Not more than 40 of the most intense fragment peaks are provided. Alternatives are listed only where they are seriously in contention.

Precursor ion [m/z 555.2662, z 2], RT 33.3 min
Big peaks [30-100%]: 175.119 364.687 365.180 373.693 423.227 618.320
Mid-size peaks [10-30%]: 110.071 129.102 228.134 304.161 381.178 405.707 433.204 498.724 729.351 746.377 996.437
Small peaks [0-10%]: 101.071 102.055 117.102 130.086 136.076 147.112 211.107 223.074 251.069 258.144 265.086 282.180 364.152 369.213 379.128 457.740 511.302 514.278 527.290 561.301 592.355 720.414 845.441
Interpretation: IC(+47.98)VQGKEER
Posterior probability: 90%
Alternatives: none
Molecular formula: C43H76N14O18S; Calculated mass: 1108.5183 Da; Explained intensity: 81%; Bond coverage: 8 of 8; Neutral mass: 1108.518 Da; Residues whose order the peaks leave open: none
Ion assignments: {"immonium Q": 101.071, "immonium E": 102.055, "y1": 175.119, "internal-C(+47.98)V-CO": 223.074, "internal-VQ": 228.134, "internal-C(+47.98)V": 251.069, "internal-KE": 258.144, "b2": 265.086, "y2": 304.161, "b3": 364.152, "y6-H2O(2+)": 364.687, "y6-NH3(2+)": 365.180, "y6(2+)": 373.693, "internal-C(+47.98)VQ": 379.128, "y7(2+)": 423.227, "y3": 433.204, "y8(2+)": 498.724, "y4": 561.301, "y5": 618.320, "y6-NH3": 729.351, "y6": 746.377, "y7": 845.441, "y8": 996.437}

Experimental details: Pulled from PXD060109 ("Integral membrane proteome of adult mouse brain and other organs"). Source organism: Mus musculus. Sample details: genotype: wild type; material: kidney; extract: integral membrane fraction (carbonate-extracted); time: adult. Digestion of the proteins employed trypsin.